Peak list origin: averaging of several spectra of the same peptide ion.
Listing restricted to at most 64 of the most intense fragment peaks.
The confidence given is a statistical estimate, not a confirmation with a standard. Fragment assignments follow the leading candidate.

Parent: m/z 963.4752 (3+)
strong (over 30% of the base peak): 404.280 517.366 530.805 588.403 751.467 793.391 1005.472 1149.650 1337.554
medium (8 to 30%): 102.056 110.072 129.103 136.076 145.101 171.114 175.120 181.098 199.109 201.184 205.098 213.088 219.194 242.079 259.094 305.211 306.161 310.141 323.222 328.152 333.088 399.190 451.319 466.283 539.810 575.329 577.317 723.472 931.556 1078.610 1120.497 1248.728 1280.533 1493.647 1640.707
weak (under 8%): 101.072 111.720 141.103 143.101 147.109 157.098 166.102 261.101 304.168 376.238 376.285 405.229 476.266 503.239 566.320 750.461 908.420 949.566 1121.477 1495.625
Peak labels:
102.056	E immonium
129.103	internal GV-CO
136.076	Y immonium
157.098	internal GV
171.114	internal AV
175.120	y1
181.098	internal PT-H2O
199.109	internal PT
205.098	internal FG
213.088	internal DP
304.168	internal VFG
305.211	intact tag
306.161	y2
310.141	internal PTE-H2O
328.152	internal PTE
333.088	internal GC(cam)D
376.285	a1
399.190	internal PTEA
404.280	b1
405.229	y3
476.266	y4
503.239	y9(2+)
517.366	b2
577.317	y5
588.403	b3
723.472	a4
751.467	b4
793.391	y7
908.420	y8
931.556	b6-H2O
949.566	b6
1005.472	y9
1078.610	b7
1120.497	y10
1149.650	b8
1248.728	b9
1280.533	y11
1337.554	y12
1493.647	y14
1640.707	y15
Putative peptide: (itraq8)-VIAYPTEAVFGVGC(cam)DPDSETAVMR (confidence 0.99)
Calculated monoisotopic mass: 2887.4039 Da
Cleavages seen: 20 of 23
Species: Escherichia coli

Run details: Taxonomy: Escherichia coli. Note that fragmentation was by HCD.